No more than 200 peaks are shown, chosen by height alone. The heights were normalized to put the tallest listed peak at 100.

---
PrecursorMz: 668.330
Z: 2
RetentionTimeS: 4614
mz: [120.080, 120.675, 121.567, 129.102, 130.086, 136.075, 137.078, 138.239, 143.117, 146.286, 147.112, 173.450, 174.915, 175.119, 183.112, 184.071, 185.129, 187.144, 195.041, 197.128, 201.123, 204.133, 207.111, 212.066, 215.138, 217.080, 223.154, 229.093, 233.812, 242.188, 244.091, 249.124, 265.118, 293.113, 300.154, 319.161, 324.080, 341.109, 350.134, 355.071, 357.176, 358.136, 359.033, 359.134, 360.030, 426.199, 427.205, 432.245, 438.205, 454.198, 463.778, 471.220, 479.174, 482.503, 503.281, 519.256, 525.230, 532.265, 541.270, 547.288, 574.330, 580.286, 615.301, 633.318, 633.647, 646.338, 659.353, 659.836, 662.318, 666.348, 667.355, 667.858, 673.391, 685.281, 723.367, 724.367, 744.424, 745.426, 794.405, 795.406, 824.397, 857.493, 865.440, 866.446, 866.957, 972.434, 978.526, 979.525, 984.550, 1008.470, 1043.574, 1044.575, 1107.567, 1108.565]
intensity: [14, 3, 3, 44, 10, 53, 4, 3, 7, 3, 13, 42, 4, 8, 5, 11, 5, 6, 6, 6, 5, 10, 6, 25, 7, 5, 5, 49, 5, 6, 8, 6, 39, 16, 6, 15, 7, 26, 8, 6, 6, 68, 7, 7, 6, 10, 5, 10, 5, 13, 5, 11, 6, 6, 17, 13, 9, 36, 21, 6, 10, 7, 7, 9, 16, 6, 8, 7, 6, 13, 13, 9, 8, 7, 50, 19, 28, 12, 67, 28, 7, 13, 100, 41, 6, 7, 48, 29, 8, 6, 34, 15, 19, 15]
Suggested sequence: NNELAAGYALDGK [very strong, 99%]
PTMs: none | Calculated mass: 1334.6466 Da | Share of listed intensity explained: 57% | Bonds covered: 11 of 12 | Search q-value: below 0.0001 | Taxon: Enterocloster hominis | Measured neutral mass: 1334.645 Da
Fragment matches:
  147.11 y(1)
  204.13 y(2)
  319.16 y(3)
  432.25 y(4)
  503.28 y(5)
  666.35 y(6)
  723.37 y(7)
  794.41 y(8)
  865.44 y(9)
  978.53 y(10)
  1107.57 y(11)
  229.09 b(2)
  358.14 b(3)
  471.22 b(4)
  129.10 y(1)-H2O
  130.09 y(1)-NH3
  212.07 b(2)-NH3
  341.11 b(3)-NH3
  454.20 b(4)-NH3
  525.23 b(5)-NH3
  185.13 internal LA
  244.09 internal NE
  300.15 internal ALD
  357.18 internal NEL
  136.08 Y immonium
  137.08 Y immonium isotope
  724.37 y(7) isotope
  795.41 y(8) isotope
  866.45 y(9) isotope
  979.53 y(10) isotope
  1108.57 y(11) isotope

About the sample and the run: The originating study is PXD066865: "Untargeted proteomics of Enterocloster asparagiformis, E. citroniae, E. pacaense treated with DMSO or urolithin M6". Recorded for this sample: material: cell lysate; treatment: vehicle (DMSO); time: 4 h. Enzyme used for proteolysis: trypsin. Recorded on Orbitrap Fusion.